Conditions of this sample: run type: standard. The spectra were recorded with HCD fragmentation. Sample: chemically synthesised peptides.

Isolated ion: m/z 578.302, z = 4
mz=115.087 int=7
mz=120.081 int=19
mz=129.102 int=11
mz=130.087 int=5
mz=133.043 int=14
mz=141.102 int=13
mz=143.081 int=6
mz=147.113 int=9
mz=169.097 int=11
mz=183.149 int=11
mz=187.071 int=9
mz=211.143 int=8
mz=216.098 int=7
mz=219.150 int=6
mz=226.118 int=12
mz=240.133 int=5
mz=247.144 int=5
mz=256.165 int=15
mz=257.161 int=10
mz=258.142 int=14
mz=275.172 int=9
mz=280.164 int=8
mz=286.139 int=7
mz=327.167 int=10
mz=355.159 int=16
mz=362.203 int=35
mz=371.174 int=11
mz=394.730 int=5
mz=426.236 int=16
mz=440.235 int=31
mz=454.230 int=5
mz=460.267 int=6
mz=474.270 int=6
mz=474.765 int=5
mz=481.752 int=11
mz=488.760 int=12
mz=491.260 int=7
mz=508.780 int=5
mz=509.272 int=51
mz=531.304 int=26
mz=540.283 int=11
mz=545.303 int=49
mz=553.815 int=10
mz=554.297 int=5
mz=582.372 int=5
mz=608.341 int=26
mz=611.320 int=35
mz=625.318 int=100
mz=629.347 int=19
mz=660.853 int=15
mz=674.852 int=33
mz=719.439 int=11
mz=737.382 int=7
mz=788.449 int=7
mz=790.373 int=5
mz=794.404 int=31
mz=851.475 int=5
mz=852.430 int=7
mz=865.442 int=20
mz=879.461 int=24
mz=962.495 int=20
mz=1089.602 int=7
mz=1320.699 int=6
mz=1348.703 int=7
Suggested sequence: AALLGRHC[Carbamidomethyl]PLC[Carbamidomethyl]VPAGEVFSQK
Conf.: 99%
Competing matches: none
PTMs: carbamidomethylation on C8 and carbamidomethylation on C11; Molecular formula: C101H164N30O28S2; Share of listed intensity explained: 76%; Order not shown by the fragments: L4-R6, H7-C8
Fragment annotation: y1 at 147.113, y2 at 275.172, y3 at 362.203, y4 at 509.272, y5 at 608.341, y6 at 737.382, y7 at 794.404, y8 at 865.442, y9 at 962.495, y9 2+ at 481.752, b2 at 143.081, b3 at 256.165, b6 at 582.372, b8 at 879.461, b8 2+ at 440.235, b9 2+ at 488.760, b10 at 1089.602, b10 2+ at 545.303, b11 2+ at 625.318, b12 at 1348.703, b12 2+ at 674.852, y1-H2O at 129.102, y1-NH3 at 130.087, y2-H2O at 257.161, y2-NH3 at 258.142, y4-H2O at 491.260, a2 at 115.087, a12 at 1320.699, int. PA-CO at 141.102, int. PA at 169.097, int. PL-CO at 183.149, int. GE at 187.071, int. PL at 211.143, int. SQ at 216.098, int. VF-CO at 219.150, int. PAG at 226.118, int. VF at 247.144, int. GEV at 286.139, int. PAGE at 355.159, int. C[Carbamidomethyl]PL at 371.174, int. PAGEV at 454.230, imm(F) at 120.081, imm(C(cam)) at 133.043